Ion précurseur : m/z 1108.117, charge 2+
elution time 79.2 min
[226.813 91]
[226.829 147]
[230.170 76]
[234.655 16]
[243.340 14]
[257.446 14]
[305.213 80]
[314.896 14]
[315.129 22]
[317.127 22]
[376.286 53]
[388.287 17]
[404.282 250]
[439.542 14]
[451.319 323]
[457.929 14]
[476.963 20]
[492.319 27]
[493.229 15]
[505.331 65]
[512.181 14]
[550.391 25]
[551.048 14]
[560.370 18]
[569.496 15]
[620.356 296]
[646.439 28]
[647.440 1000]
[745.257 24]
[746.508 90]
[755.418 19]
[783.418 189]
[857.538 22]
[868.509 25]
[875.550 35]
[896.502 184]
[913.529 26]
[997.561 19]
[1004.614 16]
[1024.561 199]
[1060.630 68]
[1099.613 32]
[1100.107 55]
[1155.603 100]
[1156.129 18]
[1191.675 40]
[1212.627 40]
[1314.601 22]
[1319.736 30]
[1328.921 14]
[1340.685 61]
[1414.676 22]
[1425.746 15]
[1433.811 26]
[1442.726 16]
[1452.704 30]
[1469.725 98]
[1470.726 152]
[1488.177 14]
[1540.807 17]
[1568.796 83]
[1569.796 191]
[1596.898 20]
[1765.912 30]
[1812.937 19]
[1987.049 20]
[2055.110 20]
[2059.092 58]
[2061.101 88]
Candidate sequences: {"[TMTpro]-VTDYLQMGQEVPVK[TMTpro]": "secure, 99%"}
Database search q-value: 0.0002 | Observed mass: 2214.219 Da | Order not fixed by the main ion series: none
What each peak is: whole tag (305.213), int. GQE (315.129), int. QMG (317.127), a1 (376.286), b1 (404.282), y1 (451.319), int. TDYL (493.229), b2 (505.331), y2 (550.391), b3 (620.356), y3 (647.440), y4 (746.508), b4 (783.418), y5-18 (857.538), a5 (868.509), y5 (875.550), b5 (896.502), b6 (1024.561), y7 (1060.630), precursor-17^2 (1099.613), precursor-17^2 isotope (1100.107), b7 (1155.603), y8 (1191.675), b8 (1212.627), y9 (1319.736), b9 (1340.685), b10-17 (1452.704), b10 (1469.725), b10 isotope (1470.726), a11 (1540.807), b11 (1568.796)

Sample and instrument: The protease here was trypsin. Instrument: Orbitrap Fusion Lumos.